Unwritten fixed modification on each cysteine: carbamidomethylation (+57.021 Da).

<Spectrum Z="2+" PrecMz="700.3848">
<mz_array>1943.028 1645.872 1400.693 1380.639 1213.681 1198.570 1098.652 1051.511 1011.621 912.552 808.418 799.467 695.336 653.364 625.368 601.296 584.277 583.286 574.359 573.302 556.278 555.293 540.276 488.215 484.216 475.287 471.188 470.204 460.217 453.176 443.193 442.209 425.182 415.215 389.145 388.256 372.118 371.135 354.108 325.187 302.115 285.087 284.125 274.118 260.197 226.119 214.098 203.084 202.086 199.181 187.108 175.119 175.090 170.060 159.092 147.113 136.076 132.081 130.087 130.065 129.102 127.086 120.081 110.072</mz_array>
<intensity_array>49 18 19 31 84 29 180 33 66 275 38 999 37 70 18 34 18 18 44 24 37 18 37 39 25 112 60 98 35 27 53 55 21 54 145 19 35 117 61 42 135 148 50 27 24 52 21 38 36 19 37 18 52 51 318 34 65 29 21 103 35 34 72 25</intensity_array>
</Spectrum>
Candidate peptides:
#1 WDSVLPQVSQLK (firm)
Chemical formula: C64H102N16O19; Theoretical neutral mass: 1398.7507 Da; Intensity explained: 68%; Cleavages seen: 10 of 11; Observed mass: 1398.755 Da; Order taken from the database: P6-Q7
Fragment ions: y1 at 147.113, y2 at 260.197, y3 at 388.256, y4 at 475.287, y5 at 574.359, y7 at 799.467, y8 at 912.552, y9 at 1011.621, y10 at 1098.652, y11 at 1213.681, b2 at 302.115, b3 at 389.145, b4 at 488.215, b5 at 601.296, y1-H2O at 129.102, y1-NH3 at 130.087, b3-H2O at 371.135, b4-H2O at 470.204, b5-H2O at 583.286, a2 at 274.118, a4 at 460.217, a5 at 573.302, int SV at 187.108, int PQ at 226.119, int PQV at 325.187, int PQVSQ at 540.276, int PQVSQL at 653.364, imm W at 159.092

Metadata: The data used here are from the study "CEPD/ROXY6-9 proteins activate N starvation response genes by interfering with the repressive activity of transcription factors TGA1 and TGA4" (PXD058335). The sample was obtained from Arabidopsis thaliana. Experimental condition: strain: Col-0; material: root; treatment: biotin 150 µM, 1 h; extract: streptavidin pull-down of biotinylated proteins. The proteins had been digested by trypsin. Note that the instrument was Q Exactive HF. Note that fragments of known charge are reported as if singly charged.